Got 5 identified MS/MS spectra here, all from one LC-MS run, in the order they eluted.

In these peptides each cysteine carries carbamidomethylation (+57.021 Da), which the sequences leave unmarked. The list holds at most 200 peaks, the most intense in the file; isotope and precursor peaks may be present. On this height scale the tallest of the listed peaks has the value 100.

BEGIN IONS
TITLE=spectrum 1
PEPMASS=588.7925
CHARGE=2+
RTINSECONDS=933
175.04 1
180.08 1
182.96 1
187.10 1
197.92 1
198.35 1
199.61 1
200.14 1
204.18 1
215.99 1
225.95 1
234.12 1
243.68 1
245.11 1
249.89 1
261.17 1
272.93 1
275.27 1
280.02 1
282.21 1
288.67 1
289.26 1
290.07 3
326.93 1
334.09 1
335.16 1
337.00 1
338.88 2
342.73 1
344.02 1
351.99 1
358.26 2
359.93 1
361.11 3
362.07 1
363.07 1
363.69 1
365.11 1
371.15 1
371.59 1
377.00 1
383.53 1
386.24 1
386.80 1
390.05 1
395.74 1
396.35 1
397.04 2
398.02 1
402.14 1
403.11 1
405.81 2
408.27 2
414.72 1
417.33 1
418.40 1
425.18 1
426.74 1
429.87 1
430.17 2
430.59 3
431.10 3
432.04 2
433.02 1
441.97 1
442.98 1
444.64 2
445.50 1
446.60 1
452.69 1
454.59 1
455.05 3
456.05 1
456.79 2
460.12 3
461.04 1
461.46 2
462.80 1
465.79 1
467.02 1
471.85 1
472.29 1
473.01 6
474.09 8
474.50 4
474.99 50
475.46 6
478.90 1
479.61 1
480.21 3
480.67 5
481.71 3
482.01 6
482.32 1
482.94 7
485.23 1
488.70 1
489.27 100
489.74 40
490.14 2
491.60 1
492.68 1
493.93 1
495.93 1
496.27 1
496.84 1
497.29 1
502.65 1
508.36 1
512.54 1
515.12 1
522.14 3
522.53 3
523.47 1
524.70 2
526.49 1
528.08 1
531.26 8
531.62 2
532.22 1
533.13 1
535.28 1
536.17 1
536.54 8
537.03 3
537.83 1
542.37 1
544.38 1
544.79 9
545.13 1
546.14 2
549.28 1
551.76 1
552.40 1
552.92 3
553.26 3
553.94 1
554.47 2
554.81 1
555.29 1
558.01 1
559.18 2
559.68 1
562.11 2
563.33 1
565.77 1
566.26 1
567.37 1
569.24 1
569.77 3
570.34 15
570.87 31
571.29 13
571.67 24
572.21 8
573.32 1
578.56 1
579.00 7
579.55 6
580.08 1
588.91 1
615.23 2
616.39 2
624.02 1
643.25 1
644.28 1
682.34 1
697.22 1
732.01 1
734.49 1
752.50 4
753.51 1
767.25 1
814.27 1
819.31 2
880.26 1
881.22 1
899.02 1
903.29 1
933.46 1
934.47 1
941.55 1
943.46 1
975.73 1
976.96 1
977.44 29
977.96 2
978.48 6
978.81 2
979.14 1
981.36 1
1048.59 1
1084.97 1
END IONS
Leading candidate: AQPQHQENPK
How sure: 90%
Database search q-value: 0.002
Fragment matches:
| m/z | ion |
|---|---|
| 489.27 | y8 2+ |
| 977.44 | y8 |
| 752.50 | y6 |
| 553.26 | y9 2+ |
| 615.23 | y5 |
| 753.51 | y6 isotope |

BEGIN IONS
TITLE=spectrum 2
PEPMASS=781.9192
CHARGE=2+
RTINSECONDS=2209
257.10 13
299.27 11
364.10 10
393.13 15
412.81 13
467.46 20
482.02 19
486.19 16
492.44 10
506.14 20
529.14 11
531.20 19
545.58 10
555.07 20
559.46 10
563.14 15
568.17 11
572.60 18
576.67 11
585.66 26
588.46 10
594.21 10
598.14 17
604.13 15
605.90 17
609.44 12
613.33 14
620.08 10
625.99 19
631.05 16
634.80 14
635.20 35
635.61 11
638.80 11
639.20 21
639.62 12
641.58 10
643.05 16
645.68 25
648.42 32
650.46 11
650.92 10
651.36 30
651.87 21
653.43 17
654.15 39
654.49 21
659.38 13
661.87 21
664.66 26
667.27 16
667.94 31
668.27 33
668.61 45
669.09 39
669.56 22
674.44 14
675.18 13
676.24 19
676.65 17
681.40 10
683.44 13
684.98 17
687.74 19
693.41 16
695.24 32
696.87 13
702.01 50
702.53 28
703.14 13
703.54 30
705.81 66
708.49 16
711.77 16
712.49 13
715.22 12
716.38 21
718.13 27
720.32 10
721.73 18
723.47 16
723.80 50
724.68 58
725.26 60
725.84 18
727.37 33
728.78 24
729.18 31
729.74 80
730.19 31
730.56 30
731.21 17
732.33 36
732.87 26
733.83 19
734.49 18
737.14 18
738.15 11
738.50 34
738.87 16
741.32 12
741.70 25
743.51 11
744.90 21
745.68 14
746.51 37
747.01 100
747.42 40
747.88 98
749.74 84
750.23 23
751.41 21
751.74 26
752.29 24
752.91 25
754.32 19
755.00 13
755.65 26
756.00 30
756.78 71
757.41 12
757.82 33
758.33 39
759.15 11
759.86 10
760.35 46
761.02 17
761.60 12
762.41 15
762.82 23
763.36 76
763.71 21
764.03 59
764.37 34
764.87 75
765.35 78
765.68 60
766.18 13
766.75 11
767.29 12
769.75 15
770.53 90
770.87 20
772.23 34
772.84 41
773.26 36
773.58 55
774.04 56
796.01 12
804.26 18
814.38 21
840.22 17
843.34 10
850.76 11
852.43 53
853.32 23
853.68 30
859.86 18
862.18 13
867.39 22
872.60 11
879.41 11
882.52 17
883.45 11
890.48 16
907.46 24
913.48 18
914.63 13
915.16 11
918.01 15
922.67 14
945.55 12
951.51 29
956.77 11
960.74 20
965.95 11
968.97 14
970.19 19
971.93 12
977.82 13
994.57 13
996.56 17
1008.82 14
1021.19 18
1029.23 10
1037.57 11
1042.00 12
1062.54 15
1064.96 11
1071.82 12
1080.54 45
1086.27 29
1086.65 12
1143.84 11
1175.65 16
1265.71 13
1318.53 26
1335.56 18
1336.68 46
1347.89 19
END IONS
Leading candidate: VKAGQQVSDGSALFR
How sure: 90%
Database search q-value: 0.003
Fragment matches:
| m/z | ion |
|---|---|
| 765.35 | y7 |
| 852.43 | y8 |
| 668.61 | y13 2+ |
| 772.84 | parent-H2O 2+ |
| 732.33 | y14 2+ |
| 951.51 | y9 |
| 853.32 | y8 isotope |
| 1335.56 | y13 |
| 913.48 | b9 |
| 693.41 | b7-H2O |
| 914.63 | b9 isotope |
| 299.27 | b3 |
| 650.46 | y6 |

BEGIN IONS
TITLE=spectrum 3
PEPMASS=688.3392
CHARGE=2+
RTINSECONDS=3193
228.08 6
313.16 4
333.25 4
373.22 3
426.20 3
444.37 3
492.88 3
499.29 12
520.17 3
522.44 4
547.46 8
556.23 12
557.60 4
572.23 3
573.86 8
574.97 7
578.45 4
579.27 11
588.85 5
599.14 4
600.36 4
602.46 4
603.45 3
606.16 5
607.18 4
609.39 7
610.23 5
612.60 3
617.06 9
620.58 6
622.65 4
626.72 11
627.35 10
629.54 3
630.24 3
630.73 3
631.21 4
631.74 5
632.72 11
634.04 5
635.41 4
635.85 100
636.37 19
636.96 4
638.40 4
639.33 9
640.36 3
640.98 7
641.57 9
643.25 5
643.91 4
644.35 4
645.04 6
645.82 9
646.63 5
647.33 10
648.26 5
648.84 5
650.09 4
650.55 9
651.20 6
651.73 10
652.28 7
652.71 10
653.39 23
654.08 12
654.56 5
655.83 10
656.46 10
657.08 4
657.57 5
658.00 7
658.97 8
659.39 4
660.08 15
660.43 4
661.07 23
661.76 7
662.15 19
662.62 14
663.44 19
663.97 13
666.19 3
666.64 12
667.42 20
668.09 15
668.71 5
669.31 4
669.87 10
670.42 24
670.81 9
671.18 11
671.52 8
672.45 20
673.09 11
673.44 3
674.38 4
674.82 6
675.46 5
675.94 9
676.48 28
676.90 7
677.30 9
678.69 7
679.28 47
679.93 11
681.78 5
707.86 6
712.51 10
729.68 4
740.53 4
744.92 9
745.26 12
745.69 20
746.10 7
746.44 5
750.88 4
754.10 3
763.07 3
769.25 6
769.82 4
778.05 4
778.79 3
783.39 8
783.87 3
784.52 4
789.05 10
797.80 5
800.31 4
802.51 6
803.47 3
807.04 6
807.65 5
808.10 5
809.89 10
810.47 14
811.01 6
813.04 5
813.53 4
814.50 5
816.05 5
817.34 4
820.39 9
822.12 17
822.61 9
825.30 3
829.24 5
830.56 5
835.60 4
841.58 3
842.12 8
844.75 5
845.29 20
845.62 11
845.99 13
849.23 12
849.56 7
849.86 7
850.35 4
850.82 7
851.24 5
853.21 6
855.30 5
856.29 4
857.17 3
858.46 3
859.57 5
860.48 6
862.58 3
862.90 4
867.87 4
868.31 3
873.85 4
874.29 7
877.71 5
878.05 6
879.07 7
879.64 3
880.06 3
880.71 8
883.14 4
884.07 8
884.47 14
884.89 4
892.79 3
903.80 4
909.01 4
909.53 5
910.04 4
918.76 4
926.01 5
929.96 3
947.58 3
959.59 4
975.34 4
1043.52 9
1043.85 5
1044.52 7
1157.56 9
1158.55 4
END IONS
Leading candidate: QALDGASGETINLS
How sure: 90%
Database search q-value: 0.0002
Fragment matches:
| m/z | ion |
|---|---|
| 679.28 | parent-H2O 2+ |
| 676.48 | y6 |
| 556.23 | b6 |
| 820.39 | y8 |
| 1157.56 | b12 |
| 1043.52 | b11 |
| 547.46 | y5 |
| 643.25 | b7 |
| 333.25 | y3 |
| 313.16 | b3 |

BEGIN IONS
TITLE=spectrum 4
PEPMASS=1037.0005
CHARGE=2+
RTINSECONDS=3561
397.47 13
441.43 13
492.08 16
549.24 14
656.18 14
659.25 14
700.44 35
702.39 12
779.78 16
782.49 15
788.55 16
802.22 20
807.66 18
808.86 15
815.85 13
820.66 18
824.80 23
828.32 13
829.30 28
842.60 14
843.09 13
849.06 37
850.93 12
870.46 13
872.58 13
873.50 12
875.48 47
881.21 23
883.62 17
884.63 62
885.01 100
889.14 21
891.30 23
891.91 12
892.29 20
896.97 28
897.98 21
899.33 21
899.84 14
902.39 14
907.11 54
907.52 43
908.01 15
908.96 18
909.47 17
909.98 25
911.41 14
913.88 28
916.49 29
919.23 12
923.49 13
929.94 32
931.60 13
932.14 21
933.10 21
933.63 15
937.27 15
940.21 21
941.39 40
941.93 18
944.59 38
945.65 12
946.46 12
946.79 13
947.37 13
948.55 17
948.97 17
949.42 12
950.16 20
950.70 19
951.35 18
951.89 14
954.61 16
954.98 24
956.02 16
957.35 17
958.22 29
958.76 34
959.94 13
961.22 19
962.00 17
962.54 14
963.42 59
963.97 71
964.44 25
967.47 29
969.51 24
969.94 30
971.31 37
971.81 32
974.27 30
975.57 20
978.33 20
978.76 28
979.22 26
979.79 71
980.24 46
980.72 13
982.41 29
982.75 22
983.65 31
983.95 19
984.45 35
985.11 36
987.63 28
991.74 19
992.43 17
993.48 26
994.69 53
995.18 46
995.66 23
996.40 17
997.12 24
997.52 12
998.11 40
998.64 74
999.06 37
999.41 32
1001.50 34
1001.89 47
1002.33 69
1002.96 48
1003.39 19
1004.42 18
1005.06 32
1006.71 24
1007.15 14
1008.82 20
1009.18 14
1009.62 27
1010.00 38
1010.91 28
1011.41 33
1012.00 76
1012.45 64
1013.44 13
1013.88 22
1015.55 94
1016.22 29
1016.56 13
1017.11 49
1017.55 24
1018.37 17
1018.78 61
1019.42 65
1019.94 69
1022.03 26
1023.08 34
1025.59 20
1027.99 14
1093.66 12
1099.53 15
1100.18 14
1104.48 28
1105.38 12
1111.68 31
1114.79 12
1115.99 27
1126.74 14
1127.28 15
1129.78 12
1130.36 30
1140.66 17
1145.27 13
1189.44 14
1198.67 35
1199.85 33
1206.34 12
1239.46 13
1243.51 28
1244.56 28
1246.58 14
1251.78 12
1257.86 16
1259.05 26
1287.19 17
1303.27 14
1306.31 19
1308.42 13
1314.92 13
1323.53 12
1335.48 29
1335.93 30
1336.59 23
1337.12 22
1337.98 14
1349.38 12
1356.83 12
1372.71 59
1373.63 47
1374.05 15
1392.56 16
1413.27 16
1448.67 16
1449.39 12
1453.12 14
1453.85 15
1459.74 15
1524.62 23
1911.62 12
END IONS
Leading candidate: FYNAEIHSAAFCLPSFAK
How sure: 90%
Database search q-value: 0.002
Fragment matches:
| m/z | ion |
|---|---|
| 963.42 | y17 2+ |
| 875.48 | b7 |
| 1198.67 | y11 |
| 1111.68 | y10 |
| 1335.48 | y12 |
| 1104.48 | b10 |
| 969.51 | y8 |
| 1524.62 | b13 |
| 1448.67 | y13 |
| 1027.99 | parent-H2O 2+ |
| 962.54 | b8 |
| 549.24 | y5 |
| 1105.38 | b10 isotope |

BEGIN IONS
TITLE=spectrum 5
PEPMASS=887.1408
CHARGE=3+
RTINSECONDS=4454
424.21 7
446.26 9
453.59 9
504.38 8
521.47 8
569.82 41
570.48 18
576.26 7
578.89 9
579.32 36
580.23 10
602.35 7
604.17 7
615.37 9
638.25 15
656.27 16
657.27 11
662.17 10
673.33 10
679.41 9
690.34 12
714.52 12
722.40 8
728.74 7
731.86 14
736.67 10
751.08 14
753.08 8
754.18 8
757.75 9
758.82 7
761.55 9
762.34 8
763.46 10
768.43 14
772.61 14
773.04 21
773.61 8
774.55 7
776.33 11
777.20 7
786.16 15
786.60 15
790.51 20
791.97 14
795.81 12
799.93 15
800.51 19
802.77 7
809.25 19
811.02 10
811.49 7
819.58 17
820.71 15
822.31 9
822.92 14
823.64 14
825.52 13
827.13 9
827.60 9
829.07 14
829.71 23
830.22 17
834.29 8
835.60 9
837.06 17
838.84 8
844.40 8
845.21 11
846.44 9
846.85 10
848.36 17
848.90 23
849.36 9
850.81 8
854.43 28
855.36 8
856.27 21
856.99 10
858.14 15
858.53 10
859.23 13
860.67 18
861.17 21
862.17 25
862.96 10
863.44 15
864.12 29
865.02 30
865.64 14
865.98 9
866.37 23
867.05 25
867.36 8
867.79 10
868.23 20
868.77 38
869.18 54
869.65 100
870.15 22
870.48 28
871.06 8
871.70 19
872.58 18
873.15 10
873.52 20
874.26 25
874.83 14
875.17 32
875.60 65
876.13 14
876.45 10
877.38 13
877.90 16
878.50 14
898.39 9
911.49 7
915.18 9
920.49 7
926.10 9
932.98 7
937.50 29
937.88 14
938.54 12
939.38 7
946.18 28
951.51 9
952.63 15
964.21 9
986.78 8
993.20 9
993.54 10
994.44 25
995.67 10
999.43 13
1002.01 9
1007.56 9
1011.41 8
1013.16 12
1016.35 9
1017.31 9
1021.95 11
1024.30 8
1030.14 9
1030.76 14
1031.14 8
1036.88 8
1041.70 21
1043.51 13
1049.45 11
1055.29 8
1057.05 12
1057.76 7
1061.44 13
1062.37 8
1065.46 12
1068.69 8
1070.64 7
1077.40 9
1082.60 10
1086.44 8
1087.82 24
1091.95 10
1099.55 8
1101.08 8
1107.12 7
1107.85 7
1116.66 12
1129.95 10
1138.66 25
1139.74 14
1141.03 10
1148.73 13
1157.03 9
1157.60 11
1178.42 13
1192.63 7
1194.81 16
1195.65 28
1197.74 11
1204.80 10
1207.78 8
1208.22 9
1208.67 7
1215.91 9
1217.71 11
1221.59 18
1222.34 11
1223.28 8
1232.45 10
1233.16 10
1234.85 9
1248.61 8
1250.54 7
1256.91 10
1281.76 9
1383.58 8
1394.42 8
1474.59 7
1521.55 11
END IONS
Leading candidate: TMLPMVLFQNMSAGPPSSLLQVAVK
How sure: 90%
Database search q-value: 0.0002
Fragment matches:
| m/z | ion |
|---|---|
| 569.82 | y11 2+ |
| 937.50 | y18 2+ |
| 864.12 | y17 2+ |
| 1195.65 | y12 |
| 1138.66 | y11 |
| 1041.70 | y10 |
| 799.93 | y16 2+ |
| 1139.74 | y11 isotope |
| 1061.44 | b9 |
| 1043.51 | b9-H2O or y20 2+ |
| 1157.60 | y22 2+ or b10-H2O |
| 858.53 | b16 2+ |
| 673.33 | b6 |
| 761.55 | b14 2+ |
| 1062.37 | b9 isotope |
| 1207.78 | b23 2+ |

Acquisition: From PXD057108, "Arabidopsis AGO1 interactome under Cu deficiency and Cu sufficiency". The sample material stems from Arabidopsis thaliana. Experimental condition: strain: Col-0; material: seedlings; time: 12 days growth; extract: Strep-Tactin affinity purification of TST-AGO1 complexes. Proteolytic enzyme: trypsin. Measured on Orbitrap Fusion (CID). Fragment tolerance: 0.5 m/z.